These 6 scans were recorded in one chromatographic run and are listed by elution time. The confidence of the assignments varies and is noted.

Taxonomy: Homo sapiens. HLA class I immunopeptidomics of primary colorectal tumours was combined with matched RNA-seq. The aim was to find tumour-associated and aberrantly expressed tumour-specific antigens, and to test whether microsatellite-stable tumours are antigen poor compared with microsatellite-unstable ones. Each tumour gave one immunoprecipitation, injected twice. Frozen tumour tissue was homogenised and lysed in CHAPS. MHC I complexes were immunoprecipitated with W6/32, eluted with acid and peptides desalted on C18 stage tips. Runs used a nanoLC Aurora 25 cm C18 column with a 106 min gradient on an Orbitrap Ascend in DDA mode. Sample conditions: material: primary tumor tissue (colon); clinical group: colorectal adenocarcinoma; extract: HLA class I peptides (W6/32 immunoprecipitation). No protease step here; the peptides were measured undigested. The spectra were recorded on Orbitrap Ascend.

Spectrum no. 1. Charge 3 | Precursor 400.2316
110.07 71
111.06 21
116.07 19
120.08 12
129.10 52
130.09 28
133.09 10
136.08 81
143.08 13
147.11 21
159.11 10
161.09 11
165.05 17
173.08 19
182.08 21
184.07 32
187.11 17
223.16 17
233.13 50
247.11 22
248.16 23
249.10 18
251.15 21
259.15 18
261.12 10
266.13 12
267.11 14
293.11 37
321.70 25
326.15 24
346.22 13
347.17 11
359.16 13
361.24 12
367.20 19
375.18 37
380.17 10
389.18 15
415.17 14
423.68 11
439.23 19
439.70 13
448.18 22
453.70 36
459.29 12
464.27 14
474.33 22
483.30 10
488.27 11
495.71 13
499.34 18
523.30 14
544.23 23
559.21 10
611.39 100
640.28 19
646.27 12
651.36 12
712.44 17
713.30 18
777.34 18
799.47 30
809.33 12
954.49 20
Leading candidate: unassigned

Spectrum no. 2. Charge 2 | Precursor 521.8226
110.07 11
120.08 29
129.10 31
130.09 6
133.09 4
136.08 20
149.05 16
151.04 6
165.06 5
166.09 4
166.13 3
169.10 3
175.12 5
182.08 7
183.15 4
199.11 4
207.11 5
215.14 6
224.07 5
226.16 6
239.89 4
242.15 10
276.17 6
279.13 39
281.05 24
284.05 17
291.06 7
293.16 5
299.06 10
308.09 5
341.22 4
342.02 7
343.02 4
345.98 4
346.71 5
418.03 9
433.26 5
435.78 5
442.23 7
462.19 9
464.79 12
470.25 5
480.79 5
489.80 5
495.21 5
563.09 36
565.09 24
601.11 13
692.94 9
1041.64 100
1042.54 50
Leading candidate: unidentified

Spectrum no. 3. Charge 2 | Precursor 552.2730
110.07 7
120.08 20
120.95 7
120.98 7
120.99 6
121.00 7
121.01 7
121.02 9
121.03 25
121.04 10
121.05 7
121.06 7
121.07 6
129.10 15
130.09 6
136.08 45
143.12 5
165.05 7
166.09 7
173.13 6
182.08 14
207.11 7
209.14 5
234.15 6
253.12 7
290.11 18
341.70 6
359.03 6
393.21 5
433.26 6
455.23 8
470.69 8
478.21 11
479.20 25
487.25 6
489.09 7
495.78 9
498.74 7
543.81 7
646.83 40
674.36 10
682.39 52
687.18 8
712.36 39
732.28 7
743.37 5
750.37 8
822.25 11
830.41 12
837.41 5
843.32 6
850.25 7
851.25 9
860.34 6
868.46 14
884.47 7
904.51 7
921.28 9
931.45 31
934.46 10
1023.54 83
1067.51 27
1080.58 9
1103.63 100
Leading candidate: ATTSNFTFSK [90%]
Explained peaks:
y2: 234.15
y6: 743.37
y7: 830.41
y8: 931.45
y1-H2O: 129.10
y1-NH3: 130.09
immonium F: 120.08

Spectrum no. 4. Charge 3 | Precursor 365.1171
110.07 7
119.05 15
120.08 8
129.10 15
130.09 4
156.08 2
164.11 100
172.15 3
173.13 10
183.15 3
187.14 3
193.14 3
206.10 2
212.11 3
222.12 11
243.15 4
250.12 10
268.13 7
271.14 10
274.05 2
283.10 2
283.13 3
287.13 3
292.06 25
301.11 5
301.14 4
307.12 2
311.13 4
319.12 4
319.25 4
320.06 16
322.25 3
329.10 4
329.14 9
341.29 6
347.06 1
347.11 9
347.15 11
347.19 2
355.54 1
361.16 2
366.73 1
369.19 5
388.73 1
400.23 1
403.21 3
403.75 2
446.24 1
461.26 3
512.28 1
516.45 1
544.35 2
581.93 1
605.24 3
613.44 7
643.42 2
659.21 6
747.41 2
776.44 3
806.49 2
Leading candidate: unassigned

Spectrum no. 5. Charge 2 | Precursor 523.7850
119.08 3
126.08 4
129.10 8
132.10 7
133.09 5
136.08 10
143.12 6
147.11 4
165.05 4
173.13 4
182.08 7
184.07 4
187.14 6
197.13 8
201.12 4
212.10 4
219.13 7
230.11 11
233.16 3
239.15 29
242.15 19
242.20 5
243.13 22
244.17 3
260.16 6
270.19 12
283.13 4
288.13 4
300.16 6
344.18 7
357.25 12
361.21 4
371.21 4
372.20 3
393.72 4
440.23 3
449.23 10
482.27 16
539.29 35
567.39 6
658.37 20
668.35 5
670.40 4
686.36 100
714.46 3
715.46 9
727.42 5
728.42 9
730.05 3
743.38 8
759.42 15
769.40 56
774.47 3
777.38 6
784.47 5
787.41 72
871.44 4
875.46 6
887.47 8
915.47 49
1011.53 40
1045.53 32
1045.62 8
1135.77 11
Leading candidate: RLPDGFTQL [98%]
Explained peaks:
y1: 132.10
y2: 260.16
y3: 361.21
y7: 777.38
b2: 270.19
b4: 482.27
b5: 539.29
b6: 686.36
b7: 787.41
b8: 915.47
y2-H2O: 242.15
y2-NH3: 243.13
y3-NH3: 344.18
b6-H2O: 668.35
b7-H2O: 769.40
b8-H2O^2: 449.23
a2: 242.20
a6: 658.37
a7: 759.42
a8: 887.47
int TQ-H2O: 212.10
int TQ: 230.11

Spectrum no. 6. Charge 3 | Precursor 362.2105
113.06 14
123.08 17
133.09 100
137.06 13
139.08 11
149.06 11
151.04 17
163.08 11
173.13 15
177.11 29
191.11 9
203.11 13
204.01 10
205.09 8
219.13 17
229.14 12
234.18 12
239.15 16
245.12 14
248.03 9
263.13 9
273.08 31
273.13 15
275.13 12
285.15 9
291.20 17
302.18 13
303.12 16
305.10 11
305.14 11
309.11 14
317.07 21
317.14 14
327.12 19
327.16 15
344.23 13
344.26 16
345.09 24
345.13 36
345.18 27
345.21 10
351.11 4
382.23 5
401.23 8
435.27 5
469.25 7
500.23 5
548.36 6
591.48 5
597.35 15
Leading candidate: no reliable match